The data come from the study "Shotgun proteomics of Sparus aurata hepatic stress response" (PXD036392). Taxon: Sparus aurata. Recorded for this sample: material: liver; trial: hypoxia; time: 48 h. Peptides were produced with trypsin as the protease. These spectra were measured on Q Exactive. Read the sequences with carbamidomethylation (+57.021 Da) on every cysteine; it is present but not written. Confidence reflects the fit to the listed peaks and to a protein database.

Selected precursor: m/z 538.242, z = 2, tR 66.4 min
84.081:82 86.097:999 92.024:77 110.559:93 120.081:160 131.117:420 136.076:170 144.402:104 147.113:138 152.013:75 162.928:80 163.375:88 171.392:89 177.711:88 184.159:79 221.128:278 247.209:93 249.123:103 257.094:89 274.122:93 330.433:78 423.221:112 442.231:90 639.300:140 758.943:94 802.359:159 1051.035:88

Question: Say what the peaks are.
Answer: 84.081 (imm. K-NH3) | 86.097 (imm. L/I) | 120.081 (imm. F) | 136.076 (imm. Y) | 147.113 (y1) | 274.122 (b2) | 423.221 (y3) | 639.300 (y5) | 802.359 (y6)

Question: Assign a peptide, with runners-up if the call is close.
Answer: LCYTDFEK (confidence 99%)